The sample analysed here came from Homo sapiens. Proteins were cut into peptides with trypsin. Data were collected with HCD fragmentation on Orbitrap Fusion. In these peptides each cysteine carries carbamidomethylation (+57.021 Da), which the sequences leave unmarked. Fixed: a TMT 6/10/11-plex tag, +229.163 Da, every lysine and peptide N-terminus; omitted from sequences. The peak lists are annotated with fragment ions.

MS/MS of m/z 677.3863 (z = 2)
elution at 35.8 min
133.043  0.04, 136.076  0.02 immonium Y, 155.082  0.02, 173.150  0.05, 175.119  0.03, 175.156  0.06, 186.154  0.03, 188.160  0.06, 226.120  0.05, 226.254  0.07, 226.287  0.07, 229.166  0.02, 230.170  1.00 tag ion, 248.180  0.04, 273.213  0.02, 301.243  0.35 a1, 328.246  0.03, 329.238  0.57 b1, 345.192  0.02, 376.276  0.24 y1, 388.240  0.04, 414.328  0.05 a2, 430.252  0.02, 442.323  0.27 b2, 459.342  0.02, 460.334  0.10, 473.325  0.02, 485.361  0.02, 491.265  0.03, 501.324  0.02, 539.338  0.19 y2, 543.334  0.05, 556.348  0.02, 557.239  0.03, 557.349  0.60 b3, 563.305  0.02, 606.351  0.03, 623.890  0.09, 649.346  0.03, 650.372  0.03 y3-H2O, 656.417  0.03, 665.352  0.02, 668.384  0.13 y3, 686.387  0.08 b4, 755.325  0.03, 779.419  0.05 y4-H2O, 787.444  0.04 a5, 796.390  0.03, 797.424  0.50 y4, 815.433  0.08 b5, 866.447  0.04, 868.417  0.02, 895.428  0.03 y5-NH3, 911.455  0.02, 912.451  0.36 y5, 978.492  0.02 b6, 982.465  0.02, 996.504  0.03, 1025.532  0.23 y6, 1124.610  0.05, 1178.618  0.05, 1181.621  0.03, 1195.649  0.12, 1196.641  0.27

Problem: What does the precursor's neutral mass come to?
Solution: Computed: 1352.758 Da. Method: (m/z − 1.00728) × 2.

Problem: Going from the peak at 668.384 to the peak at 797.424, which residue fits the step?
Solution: That is a gap of 129.040, so it matches glutamate (E) (residue mass 129.043).

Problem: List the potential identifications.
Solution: VIN(deam)EEYK (99%)

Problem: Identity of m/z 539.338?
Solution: Peak m/z 539.338 -> y2: the last 2 residues (YK), charge 1+.